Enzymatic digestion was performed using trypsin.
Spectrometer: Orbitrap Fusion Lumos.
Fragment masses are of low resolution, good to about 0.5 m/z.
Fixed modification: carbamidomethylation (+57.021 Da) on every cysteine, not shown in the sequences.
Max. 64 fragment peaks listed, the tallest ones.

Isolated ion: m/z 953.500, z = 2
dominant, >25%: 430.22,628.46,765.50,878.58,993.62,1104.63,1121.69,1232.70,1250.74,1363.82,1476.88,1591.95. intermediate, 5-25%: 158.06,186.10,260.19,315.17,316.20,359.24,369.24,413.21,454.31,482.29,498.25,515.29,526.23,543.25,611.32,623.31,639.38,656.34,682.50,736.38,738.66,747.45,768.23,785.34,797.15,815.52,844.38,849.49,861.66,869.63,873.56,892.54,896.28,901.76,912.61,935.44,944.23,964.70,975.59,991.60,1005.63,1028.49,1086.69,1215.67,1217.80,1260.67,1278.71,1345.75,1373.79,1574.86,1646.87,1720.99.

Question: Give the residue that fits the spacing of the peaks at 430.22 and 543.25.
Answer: Difference 113.03, in line with leucine or isoleucine (L/I) (residue mass 113.08).

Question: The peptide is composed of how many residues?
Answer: Peptide length = 17 residues.

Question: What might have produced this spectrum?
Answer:
  NAEDLLEQDIHPTAVIK | 0.99

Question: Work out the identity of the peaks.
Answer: {"a2": 158.06, "b2": 186.10, "y2": 260.19, "b3": 315.17, "y3": 359.24, "b4-NH3": 413.21, "b4": 430.22, "a5": 515.29, "b5-NH3": 526.23, "b5": 543.25, "y6": 628.46, "b6-NH3": 639.38, "b6": 656.34, "y12 2+": 682.50, "y7-H2O": 747.45, "y7": 765.50, "b7": 785.34, "y8": 878.58, "y9-H2O": 975.59, "y9": 993.62, "b9": 1028.49, "y10-NH3": 1104.63, "y10": 1121.69, "y11-H2O": 1232.70, "y11": 1250.74, "b11-H2O": 1260.67, "b11": 1278.71, "y12-H2O": 1345.75, "y12": 1363.82, "y13": 1476.88, "y14-NH3": 1574.86, "y14": 1591.95, "b15": 1646.87, "y15": 1720.99}

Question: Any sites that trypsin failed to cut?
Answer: No missed sites.

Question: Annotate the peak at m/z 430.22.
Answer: You are looking at b4 at m/z 430.22, which corresponds to the first 4 residues (NAED), charge 1+.

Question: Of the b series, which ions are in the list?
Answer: b2, b3, b4, b5, b6, b7, b9, b11 and b15.